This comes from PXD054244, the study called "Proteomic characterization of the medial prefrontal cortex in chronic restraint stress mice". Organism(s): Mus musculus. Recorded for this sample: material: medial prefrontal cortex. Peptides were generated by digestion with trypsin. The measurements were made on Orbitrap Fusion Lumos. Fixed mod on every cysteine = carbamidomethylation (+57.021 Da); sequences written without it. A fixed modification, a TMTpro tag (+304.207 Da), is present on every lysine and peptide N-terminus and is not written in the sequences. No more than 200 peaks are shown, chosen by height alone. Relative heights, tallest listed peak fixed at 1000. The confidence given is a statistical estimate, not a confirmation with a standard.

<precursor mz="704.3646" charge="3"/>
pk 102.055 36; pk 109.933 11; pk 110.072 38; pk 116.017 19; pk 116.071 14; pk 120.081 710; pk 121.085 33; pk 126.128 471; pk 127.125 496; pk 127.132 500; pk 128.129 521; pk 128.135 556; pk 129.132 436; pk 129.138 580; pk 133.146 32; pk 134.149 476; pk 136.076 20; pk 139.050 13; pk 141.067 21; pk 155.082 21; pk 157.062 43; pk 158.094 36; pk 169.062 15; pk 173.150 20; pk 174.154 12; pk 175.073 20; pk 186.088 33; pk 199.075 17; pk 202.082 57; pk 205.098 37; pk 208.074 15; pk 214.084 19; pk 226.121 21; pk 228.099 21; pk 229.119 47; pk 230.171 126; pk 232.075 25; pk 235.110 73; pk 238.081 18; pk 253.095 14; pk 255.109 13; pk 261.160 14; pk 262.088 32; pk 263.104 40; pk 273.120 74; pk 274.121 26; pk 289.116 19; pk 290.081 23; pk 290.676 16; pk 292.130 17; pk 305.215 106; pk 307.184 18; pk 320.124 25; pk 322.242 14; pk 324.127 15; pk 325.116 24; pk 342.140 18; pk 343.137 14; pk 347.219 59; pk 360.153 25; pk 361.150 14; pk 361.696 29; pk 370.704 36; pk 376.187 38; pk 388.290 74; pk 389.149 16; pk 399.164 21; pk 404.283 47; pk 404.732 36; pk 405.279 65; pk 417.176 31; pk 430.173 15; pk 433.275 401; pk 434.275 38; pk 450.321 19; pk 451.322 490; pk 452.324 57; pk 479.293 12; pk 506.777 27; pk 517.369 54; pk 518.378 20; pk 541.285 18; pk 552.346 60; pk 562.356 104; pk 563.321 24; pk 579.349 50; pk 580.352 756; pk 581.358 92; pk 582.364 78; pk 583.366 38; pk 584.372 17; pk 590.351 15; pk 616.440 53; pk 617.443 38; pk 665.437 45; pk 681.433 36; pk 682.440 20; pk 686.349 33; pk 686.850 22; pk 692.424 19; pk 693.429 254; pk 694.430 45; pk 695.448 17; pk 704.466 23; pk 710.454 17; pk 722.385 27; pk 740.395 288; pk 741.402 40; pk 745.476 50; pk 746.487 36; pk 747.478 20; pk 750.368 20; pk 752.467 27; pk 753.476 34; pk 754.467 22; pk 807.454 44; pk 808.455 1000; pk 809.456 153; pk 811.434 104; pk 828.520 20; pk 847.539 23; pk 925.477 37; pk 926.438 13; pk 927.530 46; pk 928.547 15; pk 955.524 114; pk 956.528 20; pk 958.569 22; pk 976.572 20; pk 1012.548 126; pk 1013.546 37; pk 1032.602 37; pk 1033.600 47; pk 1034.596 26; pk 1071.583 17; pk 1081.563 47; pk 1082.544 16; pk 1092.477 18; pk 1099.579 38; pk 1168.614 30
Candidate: QFLDFGSSNACEK [high, 99%]
Elemental formula: C80[13C]14H145N19[15N]4O29S
Share of listed intensity explained: 77%
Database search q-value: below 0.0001
From protein: [Pyruvate dehydrogenase (acetyl-transferring)] kinase isozyme 2, mitochondrial (Pdk2, Q9JK42)
Location: 35-47
Species: Mus musculus
Precursor neutral mass: 2110.072 Da
Order not fixed by the main ion series: F2-L3, C11-E12
Interpreted peaks:
808.46: b4
120.08: immonium F
129.14: reporter
128.14: reporter
128.13: reporter
127.13: reporter
127.13: reporter
451.32: y1
134.15: reporter
126.13: reporter
129.13: reporter
433.28: b1
740.40: y3
693.43: b3
809.46: b4 isotope
1012.55: b6
955.52: b5
305.22: intact tag
811.43: y4
562.36: y2-H2O
273.12: internal-SNA
235.11: internal-DF-CO
405.28: a1
552.35: a2
202.08: internal-SN
452.32: y1 isotope
229.12: internal-LD
1081.56: b7-H2O
927.53: a5
694.43: b3 isotope
665.44: a3
157.06: internal-SS-H2O
263.10: internal-DF
741.40: y3 isotope
1099.58: b7
376.19: internal-FLD
434.28: b1 isotope
205.10: internal-FG
925.48: y5
1013.55: b6 isotope
102.06: immonium E
158.09: internal-NA-CO
370.70: y3++
186.09: internal-NA
121.09: immonium F isotope
262.09: internal-CE-CO
133.15: reporter
361.70: y3-H2O++
722.39: y3-H2O
274.12: internal-FGS-H2O
320.12: internal-DFG
360.15: internal-SSNA
232.08: internal-AC
563.32: b2-NH3
290.08: internal-CE
175.07: internal-SS
956.53: b5 isotope
289.12: internal-SSN
292.13: internal-FGS
1071.58: a7
1082.54: b7-NH3
261.16: internal-FL
255.11: internal-SNA-H2O
Looks chimeric with: VLVETEGPAGVAVMK (3+, m/z 703.42): b2 517.37, y2 582.36, b3 616.44, y3 681.43, b4 745.48, y4 752.47, b7 1032.60